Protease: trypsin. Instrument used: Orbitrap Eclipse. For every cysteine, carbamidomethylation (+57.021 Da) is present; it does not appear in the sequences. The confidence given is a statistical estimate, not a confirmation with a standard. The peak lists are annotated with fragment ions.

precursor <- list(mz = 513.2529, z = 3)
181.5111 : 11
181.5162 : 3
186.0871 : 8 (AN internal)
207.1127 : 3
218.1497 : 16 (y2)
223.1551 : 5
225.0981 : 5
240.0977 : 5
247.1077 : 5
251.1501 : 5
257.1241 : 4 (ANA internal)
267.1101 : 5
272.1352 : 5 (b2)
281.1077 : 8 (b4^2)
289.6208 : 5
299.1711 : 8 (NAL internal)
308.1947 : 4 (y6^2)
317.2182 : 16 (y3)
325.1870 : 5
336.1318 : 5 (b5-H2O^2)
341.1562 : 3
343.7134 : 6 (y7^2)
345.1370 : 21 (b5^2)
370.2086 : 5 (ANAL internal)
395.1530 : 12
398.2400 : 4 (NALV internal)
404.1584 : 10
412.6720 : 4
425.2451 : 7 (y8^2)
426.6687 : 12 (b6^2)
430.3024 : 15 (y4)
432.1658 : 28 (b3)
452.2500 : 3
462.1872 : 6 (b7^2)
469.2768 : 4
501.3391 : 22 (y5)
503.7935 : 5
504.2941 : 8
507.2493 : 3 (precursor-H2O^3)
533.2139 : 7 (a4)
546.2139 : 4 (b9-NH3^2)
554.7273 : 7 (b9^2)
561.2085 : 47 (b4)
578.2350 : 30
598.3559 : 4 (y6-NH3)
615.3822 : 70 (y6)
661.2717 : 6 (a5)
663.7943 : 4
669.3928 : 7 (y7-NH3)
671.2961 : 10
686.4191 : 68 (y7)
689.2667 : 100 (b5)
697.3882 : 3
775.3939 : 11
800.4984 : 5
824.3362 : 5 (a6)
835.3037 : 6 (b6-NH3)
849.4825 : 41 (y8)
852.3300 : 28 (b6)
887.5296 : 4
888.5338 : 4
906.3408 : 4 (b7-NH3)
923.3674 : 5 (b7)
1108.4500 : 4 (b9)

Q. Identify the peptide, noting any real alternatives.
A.
1. RDCEQYANALVAK (high)

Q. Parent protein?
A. Uncharacterized protein (CHLRE_06g289950v5, A0A2K3DQ74), residues 395 to 407.

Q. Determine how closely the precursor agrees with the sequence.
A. Computed m/z 513.2524, giving +0.9 ppm error.

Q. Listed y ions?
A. y2, y3, y4, y5, y6, y7 and y8.